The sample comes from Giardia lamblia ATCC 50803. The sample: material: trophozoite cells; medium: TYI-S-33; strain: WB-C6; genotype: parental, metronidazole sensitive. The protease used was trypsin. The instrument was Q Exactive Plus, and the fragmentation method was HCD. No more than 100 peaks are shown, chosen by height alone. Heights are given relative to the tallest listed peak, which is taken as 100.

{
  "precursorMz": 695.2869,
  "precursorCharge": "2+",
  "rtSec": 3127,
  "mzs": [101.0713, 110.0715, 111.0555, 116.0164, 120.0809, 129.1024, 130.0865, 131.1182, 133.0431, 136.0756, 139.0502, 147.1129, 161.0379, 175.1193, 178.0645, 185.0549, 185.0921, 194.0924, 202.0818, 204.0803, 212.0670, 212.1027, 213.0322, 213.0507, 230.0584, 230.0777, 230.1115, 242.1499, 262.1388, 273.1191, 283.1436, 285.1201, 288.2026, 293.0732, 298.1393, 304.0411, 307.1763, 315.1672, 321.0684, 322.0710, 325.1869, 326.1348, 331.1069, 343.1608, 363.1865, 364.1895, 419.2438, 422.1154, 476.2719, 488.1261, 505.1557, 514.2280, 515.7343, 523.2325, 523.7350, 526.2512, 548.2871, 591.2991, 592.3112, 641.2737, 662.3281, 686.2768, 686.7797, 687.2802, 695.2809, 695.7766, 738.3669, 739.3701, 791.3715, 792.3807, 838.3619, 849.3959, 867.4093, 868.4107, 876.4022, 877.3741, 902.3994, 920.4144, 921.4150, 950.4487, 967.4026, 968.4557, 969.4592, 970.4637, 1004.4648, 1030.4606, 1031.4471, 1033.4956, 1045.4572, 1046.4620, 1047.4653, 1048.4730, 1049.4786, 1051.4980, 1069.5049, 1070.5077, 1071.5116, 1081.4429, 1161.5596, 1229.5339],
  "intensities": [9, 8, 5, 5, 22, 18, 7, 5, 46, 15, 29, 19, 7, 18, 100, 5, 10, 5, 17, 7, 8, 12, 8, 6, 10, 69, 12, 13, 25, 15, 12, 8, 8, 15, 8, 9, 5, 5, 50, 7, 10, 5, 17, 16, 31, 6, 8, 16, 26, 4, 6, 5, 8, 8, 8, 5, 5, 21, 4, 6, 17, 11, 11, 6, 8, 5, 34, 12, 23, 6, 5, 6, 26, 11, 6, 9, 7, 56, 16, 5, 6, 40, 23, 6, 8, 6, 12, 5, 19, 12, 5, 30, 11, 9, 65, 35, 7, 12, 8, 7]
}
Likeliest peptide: C(cam)C(cam)TTEFDLTDK (secure, 99%)
Elemental formula: C56H88N14O23S2; Calculated monoisotopic mass: 1388.5588 Da; Explained intensity: 43%; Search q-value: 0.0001; Source protein: Ribosomal protein L3 (GL50803_0016525, A8BRZ3); Protein positions: 293-303; Protein's organism: Giardia intestinalis; Measured neutral mass: 1388.559 Da
Identified fragments: 120.0809 is immonium F, 129.1024 is y1-H2O, 130.0865 is y1-NH3, 133.0431 is a1, 147.1129 is y1, 262.1388 is y2, 293.0732 is a2, 321.0684 is b2, 322.0710 is b2 iso1, 363.1865 is y3, 364.1895 is y3 iso1, 422.1154 is b3, 476.2719 is y4, 505.1557 is b4-H2O, 526.2512 is y9-H2O^2+, 591.2991 is y5, 686.2768 is precursor-H2O^2+, 686.7797 is precursor-NH3^2+, 687.2802 is precursor-NH3^2+ iso1, 738.3669 is y6, 739.3701 is y6 iso1, 849.3959 is y7-H2O, 867.4093 is y7, 868.4107 is y7 iso1, 950.4487 is y8-H2O, 968.4557 is y8, 969.4592 is y8 iso1, 970.4637 is y8 iso2, 1051.4980 is y9-H2O, 1069.5049 is y9, 1070.5077 is y9 iso1, 1071.5116 is y9 iso2, 1229.5339 is y10